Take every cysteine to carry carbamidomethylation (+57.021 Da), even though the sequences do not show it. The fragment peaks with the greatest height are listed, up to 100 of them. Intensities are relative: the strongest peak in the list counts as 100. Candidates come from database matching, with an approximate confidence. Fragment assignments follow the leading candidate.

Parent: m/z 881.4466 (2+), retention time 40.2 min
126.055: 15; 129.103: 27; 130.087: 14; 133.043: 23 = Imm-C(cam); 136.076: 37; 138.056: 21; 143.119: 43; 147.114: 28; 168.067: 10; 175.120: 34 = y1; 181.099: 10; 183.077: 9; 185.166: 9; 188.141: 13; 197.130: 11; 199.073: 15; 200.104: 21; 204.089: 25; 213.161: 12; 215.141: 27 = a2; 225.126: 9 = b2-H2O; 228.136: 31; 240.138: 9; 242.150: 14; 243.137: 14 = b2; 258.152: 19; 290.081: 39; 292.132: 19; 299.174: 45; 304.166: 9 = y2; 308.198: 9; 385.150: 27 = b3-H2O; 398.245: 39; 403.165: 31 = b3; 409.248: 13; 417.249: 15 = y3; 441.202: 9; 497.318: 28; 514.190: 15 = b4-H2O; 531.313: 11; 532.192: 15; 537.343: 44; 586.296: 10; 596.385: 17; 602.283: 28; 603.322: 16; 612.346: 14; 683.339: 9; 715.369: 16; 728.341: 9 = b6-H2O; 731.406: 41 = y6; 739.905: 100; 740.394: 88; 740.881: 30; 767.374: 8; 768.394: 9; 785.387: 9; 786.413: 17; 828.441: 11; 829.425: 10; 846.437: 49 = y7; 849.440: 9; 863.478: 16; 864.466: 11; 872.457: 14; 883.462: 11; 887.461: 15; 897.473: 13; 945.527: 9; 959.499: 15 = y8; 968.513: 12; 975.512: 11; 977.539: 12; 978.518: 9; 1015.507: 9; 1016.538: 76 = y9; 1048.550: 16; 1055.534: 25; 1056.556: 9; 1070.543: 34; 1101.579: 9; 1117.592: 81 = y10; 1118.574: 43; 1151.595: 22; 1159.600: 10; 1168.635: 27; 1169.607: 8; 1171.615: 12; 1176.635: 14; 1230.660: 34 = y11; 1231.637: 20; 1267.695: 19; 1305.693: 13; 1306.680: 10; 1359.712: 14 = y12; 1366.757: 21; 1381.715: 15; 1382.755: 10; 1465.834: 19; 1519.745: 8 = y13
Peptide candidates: {"EICELTGIDQSVLER": "firm, 99%"}
Formula: C73H124N20O28S | Precursor mass error: +9.7 ppm | Bonds covered: 11 of 14 | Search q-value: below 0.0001 | Source protein: Unconventional myosin-Ib (MYO1B, O43795) | Residues: 308-322 | Species: Homo sapiens | Residues whose order the peaks leave open: E1-I2, Q10-V12

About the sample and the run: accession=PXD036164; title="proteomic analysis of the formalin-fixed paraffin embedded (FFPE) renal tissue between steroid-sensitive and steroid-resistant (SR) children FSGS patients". The sample was obtained from Homo sapiens. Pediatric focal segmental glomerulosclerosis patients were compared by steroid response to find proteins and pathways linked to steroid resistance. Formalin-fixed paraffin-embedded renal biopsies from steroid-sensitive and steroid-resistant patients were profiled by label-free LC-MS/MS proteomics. Sample details: material: kidney biopsy, formalin-fixed paraffin-embedded; clinical group: focal segmental glomerulosclerosis (children). The proteins had been digested by trypsin. Instrument and fragmentation method: Q Exactive HF, HCD.